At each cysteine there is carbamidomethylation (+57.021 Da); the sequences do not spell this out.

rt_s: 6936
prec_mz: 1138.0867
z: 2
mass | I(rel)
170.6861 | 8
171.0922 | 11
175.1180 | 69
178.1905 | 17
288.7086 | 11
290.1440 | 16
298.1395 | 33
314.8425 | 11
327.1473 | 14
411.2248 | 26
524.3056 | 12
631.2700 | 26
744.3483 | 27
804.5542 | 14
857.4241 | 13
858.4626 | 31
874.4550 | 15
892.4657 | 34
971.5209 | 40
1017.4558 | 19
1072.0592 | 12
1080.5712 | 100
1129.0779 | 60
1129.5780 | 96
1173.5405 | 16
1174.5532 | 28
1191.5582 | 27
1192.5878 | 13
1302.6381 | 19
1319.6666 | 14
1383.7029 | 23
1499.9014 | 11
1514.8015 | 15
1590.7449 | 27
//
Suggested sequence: DAFPEAIIVKPSDIFGREDR
Est. probability: 99%
Also possible: none found
Modifications: none | Molecular formula: C102H159N27O32 | Calculated monoisotopic mass: 2274.1644 Da | Mass error: -2.5 ppm | Explained intensity: 83% | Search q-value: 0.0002 | From protein: NADH dehydrogenase [ubiquinone] 1 alpha subcomplex subunit 9, mitochondrial (NDUFA9, Q16795) | Protein positions: 193-212 | Protein's organism: Homo sapiens
Fragment annotation: 175.1180 [y(1)], 290.1440 [y(2)], 298.1395 [internal-PEA], 411.2248 [internal-PEAI], 524.3056 [internal-PEAII], 631.2700 [b(6)], 744.3483 [b(7)], 857.4241 [b(8)], 858.4626 [y(15)++], 874.4550 [y(7)-H2O], 892.4657 [y(7)], 971.5209 [y(17)++], 1072.0592 [y(19)-NH3++], 1080.5712 [y(19)++], 1129.0779 [p-H2O++], 1129.5780 [p-NH3++], 1173.5405 [y(10)-H2O], 1174.5532 [y(10)-NH3], 1191.5582 [y(10)], 1302.6381 [y(11)-NH3], 1319.6666 [y(11)], 1383.7029 [b(13)], 1514.8015 [y(13)-NH3]

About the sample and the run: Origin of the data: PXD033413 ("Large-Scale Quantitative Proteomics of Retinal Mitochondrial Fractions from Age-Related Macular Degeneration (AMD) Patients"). Sample source (organism): Homo sapiens. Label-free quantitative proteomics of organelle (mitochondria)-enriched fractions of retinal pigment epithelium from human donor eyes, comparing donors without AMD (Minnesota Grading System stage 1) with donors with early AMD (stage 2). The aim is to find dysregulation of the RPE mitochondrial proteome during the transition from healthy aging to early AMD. Sample details: material: retinal pigment epithelium, organelle-enriched fraction; clinical group: early AMD (Minnesota Grading System stage 2). The protein sample was treated with trypsin for digestion. Acquisition instrument: Orbitrap Fusion Lumos.